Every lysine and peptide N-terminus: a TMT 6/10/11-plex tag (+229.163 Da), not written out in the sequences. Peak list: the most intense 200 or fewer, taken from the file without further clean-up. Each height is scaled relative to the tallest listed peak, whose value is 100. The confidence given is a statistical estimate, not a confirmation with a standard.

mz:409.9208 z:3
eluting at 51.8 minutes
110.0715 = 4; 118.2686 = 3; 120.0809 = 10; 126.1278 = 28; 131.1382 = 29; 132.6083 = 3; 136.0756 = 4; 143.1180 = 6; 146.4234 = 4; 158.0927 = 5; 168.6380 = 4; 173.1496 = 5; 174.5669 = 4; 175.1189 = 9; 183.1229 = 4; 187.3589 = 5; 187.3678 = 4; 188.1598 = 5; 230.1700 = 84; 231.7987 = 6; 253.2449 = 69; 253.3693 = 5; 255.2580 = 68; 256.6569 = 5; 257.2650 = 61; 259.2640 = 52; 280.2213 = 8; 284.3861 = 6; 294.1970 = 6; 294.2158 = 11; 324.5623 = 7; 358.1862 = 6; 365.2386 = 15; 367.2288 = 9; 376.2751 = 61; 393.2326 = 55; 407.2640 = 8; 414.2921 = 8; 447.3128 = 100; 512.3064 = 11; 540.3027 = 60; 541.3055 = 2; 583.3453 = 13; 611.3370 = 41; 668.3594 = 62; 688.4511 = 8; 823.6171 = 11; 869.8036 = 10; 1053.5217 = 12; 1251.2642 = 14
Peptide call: YFAGIAK
Confidence in the match: very high, 99%
Modifications: only the fixed ones; Elemental formula: C54[13C]8H96N10[15N]2O13; Calculated monoisotopic mass: 1226.7429 Da; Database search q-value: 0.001; Taxon: Pisum sativum
Fragment ions: 120.0809 = immonium F | 126.1278 = reporter ion | 131.1382 = reporter ion | 136.0756 = immonium Y | 230.1700 = intact tag | 365.2386 = a(1) | 376.2751 = y(1) | 393.2326 = b(1) | 447.3128 = y(2) | 512.3064 = a(2) | 540.3027 = b(2) | 541.3055 = b(2) iso1 | 583.3453 = a(3) | 611.3370 = b(3) | 668.3594 = b(4) | 688.4511 = y(5)

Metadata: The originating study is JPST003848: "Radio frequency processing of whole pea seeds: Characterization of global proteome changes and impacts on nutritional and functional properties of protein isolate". Species sampled: Lathyrus oleraceus subsp. oleraceus. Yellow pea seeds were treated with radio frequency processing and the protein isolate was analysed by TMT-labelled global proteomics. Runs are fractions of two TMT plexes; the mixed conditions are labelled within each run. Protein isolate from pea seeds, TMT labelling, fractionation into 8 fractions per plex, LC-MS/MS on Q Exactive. Sample conditions: material: seed protein isolate. Digestion of the proteins employed trypsin. Which instrument? Q Exactive.